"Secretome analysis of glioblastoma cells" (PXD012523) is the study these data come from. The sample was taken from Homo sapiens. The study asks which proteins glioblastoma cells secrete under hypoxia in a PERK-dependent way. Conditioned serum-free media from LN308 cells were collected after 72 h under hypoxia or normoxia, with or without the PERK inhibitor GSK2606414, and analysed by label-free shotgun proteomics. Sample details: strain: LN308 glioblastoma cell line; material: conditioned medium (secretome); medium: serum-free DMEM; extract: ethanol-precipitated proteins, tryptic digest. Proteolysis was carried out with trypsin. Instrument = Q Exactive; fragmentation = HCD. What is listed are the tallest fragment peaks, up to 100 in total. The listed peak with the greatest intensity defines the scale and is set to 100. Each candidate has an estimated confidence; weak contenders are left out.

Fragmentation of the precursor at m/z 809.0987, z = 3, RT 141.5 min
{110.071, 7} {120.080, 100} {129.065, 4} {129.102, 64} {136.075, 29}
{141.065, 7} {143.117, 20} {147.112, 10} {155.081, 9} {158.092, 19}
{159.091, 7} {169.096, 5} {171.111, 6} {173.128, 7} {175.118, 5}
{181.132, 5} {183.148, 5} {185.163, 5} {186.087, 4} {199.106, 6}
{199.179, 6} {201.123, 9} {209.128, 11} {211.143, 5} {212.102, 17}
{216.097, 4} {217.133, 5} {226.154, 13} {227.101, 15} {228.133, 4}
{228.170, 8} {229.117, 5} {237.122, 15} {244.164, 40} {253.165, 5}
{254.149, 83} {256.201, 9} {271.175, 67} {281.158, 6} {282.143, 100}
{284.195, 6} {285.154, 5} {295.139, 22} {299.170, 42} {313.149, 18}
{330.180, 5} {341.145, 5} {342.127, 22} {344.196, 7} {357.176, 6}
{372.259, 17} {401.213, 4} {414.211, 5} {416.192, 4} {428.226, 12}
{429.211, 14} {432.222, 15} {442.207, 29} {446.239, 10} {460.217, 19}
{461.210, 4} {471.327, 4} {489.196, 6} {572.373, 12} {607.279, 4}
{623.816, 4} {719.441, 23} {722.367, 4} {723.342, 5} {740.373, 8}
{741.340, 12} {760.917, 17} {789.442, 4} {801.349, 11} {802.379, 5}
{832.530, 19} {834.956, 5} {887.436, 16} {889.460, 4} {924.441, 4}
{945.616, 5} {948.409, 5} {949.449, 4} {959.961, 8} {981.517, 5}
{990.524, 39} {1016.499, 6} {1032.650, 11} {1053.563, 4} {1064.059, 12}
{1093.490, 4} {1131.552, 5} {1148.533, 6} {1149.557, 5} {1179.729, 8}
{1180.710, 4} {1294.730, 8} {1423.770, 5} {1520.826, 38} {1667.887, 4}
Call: (+57.02)-QLFPGGTFPEDFSILFTVKPK - about even
Precursor neutral mass: 2424.274 Da
Annotated peaks:
y1	147.112
y2	244.164
y3	372.259
y4	471.327
y5	572.373
y6	719.441
y7	832.530
y8	945.616
y9	1032.650
y11	1294.730
y12	1423.770
y13	1520.826
y13++	760.917
y14	1667.887
y18++	990.524
y19++	1064.059
b1	186.087
b2	299.170
b3	446.239
b10	1131.552
y1-H2O	129.102
y2-H2O	226.154
y18-H2O++	981.517
b2-H2O	281.158
b2-NH3	282.143
b3-H2O	428.226
b3-NH3	429.211
b7-H2O	740.373
b8-H2O	887.436
a1	158.092
a2	271.175
int PG	155.081
int SI-CO	173.128
int PE-CO	199.106
int SI	201.123
int PGG	212.102
int GGT	216.097
int PE	227.101
int VK	228.170
int PGGT	313.149
int PED	342.127
int PGGTF	460.217
int FPED	489.196
imm F	120.080